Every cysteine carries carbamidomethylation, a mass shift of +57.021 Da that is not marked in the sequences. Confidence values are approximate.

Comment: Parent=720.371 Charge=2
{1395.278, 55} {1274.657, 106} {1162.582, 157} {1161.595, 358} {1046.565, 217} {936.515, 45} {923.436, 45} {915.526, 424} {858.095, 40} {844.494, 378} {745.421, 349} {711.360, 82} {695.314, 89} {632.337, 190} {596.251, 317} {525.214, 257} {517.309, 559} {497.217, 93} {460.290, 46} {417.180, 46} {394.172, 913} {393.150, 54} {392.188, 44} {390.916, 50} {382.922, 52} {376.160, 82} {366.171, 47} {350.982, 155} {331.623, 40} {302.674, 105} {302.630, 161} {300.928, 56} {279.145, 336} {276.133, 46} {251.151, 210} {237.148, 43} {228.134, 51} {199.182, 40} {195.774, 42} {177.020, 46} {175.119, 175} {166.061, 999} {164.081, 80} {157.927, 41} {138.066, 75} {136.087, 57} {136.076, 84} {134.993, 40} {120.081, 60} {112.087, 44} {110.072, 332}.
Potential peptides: {"(+27.99)-HLDMAVLDGSVVR": "good"}
PTMs: formylation on the N-terminus; Intensity explained: 79%; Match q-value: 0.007; Protein's organism: Brachypodium distachyon; Order not fixed by the main ion series: S10-V12
Interpreted peaks: 110.07 = immonium H | 112.09 = immonium R-NH3 | 138.07 = a1 | 166.06 = b1 | 175.12 = y1 | 251.15 = a2 | 279.15 = b2 | 376.16 = b3-H2O | 394.17 = b3 | 417.18 = internal DMAV | 460.29 = y4 | 497.22 = a4 | 517.31 = y5 | 525.21 = b4 | 596.25 = b5 | 632.34 = y6 | 695.31 = b6 | 711.36 = parent-H2O++ | 745.42 = y7 | 844.49 = y8 | 915.53 = y9 | 923.44 = b8 | 1046.57 = y10 | 1161.60 = y11

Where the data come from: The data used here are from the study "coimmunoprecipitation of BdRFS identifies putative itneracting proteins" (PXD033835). The sample derives from Brachypodium distachyon. Sample conditions: material: leaf; health: healthy; extract: co-immunoprecipitation eluate, in-gel trypsin digest. Digestion of the proteins employed trypsin. Precursors were fragmented using HCD; instrument: Q Exactive HF.